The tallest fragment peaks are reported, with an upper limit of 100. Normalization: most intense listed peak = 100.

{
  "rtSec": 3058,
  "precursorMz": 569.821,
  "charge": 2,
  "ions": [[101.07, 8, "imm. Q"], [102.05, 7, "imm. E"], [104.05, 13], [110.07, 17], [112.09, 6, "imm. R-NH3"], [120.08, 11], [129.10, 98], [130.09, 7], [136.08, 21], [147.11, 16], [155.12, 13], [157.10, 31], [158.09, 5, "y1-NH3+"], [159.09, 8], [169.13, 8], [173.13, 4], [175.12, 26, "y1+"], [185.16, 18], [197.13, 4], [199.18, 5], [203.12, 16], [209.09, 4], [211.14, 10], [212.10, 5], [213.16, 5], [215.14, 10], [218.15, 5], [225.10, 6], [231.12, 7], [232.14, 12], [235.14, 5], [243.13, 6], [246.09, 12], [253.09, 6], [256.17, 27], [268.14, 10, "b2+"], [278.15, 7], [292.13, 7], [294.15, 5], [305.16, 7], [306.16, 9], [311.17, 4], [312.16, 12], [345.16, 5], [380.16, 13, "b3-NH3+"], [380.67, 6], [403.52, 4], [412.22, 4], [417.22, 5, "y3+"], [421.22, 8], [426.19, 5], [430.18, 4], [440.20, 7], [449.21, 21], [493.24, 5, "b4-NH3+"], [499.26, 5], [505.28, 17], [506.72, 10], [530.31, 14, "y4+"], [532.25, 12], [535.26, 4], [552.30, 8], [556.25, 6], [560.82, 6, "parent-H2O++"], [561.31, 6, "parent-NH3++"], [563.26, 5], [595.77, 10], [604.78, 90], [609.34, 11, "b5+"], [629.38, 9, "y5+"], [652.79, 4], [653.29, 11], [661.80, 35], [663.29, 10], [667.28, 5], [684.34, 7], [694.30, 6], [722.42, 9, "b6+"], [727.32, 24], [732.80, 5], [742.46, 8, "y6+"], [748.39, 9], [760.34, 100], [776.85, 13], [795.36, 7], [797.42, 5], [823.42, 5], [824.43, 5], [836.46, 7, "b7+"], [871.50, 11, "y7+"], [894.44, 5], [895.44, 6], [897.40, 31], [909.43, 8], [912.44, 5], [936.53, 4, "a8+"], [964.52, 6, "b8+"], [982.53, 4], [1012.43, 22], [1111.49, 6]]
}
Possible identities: {"(pyro)-QRELVLNQR": "good"}
Formula: C48H83N17O15 | Monoisotopic mass: 1137.6255 Da | Matched intensity: 15% | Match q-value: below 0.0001 | Protein's organism: Bacteroides intestinalis | Precursor neutral mass: 1137.627 Da
Probably mixed in: GVVMNPVDHPMGGGEGR/3 at m/z 570.27, with b2+ 157.10, y2+ 232.14, b3+ 256.17, y6+ 532.25, y7+ 663.29, y8+ 760.34, y9+ 897.40, y10+ 1012.43, y11+ 1111.49

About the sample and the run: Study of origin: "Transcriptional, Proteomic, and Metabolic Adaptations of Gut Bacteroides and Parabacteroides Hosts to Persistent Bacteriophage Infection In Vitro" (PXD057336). Proteins were digested with trypsin. Spectra from Orbitrap Exploris 480, fragmentation method HCD.